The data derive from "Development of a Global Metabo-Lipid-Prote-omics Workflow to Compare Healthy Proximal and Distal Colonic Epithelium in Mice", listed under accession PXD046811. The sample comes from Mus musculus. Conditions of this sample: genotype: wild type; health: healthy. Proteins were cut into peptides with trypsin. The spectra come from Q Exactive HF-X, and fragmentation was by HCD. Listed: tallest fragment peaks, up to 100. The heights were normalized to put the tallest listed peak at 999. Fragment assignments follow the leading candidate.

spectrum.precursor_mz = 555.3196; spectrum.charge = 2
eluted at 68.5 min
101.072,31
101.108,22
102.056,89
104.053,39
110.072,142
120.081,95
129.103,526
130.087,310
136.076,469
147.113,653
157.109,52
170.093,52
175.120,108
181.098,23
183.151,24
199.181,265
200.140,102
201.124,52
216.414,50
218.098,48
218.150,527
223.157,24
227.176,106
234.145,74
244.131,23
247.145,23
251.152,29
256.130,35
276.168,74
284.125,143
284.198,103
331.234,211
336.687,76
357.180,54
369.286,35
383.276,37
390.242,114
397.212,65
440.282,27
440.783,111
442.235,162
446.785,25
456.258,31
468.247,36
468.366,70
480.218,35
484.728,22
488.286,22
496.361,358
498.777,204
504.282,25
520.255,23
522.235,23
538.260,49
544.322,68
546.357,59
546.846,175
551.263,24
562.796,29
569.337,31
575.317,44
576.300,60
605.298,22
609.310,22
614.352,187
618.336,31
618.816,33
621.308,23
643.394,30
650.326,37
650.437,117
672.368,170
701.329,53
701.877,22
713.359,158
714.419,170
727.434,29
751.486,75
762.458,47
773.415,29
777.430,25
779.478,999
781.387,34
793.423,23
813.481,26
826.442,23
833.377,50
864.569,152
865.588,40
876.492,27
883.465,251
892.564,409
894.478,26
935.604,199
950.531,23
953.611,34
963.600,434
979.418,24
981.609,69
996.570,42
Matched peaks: 147.113 y1, 234.145 y2, 576.300 y5, 713.359 y6, 357.180 y6^2, 826.442 y7, 883.465 y8, 442.235 y8^2, 498.777 y9^2, 227.176 b2, 284.198 b3, 777.430 b7, 876.492 b8, 129.103 y1-H2O, 130.087 y1-NH3, 199.181 a2, 480.218 internal HNEV, 101.108 imm K, 102.056 imm E, 110.072 imm H
Peptide candidates: {"ILGIHNEVSK": 0.99}
PTMs: none
Precursor error: +0.5 ppm
Explained intensity: 30%
Bond coverage: 8 of 9
From protein: Alpha-actinin-1 (Actn1, Q7TPR4)
Species: Mus musculus